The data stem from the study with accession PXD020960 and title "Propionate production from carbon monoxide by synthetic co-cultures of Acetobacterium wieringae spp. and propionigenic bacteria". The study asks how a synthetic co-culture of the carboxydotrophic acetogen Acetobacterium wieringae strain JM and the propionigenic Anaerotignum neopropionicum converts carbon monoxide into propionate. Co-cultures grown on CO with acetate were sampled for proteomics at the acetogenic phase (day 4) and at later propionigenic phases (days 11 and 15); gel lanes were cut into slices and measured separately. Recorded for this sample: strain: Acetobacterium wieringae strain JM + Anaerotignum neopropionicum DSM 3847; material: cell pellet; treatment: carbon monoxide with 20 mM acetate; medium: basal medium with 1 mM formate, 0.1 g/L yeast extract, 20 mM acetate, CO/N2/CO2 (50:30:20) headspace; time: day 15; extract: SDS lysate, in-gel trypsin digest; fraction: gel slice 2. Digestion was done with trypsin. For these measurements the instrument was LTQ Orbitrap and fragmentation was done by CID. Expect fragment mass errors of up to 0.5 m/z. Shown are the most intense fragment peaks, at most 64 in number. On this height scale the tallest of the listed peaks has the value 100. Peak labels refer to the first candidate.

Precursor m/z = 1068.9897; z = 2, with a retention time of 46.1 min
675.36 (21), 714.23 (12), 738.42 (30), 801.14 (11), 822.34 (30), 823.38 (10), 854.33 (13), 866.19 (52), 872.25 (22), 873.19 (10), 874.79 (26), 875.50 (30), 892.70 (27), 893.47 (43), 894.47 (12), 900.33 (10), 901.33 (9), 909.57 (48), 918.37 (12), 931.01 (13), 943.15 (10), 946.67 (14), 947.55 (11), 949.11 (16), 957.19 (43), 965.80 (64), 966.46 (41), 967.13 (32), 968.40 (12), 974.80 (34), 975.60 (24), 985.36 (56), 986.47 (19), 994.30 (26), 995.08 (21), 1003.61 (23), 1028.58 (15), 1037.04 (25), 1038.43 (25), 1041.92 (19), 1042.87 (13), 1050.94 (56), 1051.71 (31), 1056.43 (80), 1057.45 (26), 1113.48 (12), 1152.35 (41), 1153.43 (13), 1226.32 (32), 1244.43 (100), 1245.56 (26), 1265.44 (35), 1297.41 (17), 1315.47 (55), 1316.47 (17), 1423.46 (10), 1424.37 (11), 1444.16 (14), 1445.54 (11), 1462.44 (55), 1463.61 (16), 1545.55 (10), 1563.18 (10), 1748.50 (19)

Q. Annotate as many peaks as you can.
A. 1244.43 -> b12; 1056.43 -> b10; 985.36 -> b9; 1315.47 -> b13; 1462.44 -> b14; 893.47 -> y9; 1152.35 -> y12; 1265.44 -> y13; 822.34 -> y8; 1245.56 -> b12 iso1; 1057.45 -> b10 iso1; 1038.43 -> b10-H2O; 872.25 -> b8; 675.36 -> y7; 1748.50 -> b17; 986.47 -> b9 iso1; 1316.47 -> b13 iso1; 1297.41 -> b13-H2O; 1463.61 -> b14 iso1; 854.33 -> b8-H2O; 1153.43 -> y12 iso1; 894.47 -> y9 iso1; 714.23 -> b6; 1113.48 -> b11; 968.40 -> b9-NH3; 801.14 -> b7; 1445.54 -> b14-NH3; 1545.55 -> b15-H2O; 873.19 -> b8 iso1; 823.38 -> y8 iso1; 1423.46 -> y15

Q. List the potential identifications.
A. EDM(ox)HNASALAGMAFTNASLGL
Est. probability: 99%